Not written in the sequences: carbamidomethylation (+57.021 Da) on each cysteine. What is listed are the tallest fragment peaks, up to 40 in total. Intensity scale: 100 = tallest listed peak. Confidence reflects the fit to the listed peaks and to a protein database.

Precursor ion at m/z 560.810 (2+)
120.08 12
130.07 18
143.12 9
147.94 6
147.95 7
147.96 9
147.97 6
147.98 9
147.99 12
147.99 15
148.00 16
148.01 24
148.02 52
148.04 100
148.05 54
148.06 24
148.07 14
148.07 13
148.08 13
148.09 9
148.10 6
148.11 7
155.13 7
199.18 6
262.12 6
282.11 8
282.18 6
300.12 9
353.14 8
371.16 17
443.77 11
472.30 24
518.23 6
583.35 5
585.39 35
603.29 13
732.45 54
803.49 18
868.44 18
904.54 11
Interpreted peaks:
  155.13 y1 +K(+8)
  472.30 y4 +GFL
  585.39 y5 +L
  732.45 y6 +F
  803.49 y7 +A
  904.54 y8 +T
  443.77 y8-H2O(2+)
  300.12 b3-H2O
  371.16 b4-H2O
  518.23 b5-H2O
  120.08 imm. F
Match: ESTAFLGFLK(+8)
Confidence: confident
Modified residues: a heavy SILAC label on K10
Intensity explained: 29%
Cleavages seen: 6 of 9
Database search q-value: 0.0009
From protein: Autophagy-related protein 9A (ATG9A, Q7Z3C6)
Location: 572-581
Measured neutral mass: 1119.605 Da

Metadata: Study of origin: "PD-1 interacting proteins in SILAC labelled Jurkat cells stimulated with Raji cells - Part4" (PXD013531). The sample was sourced from Homo sapiens. Sample details: strain: Jurkat T cells with heavy-labelled Raji B cells; material: PD-1-OST affinity-purified complexes from cell lysate; extract: Strep-Tactin affinity purification. Enzyme used for proteolysis: trypsin. Mass spectrometer used: Orbitrap Fusion Lumos. Fragments with a clear isotope pattern were recalculated as singly charged ions.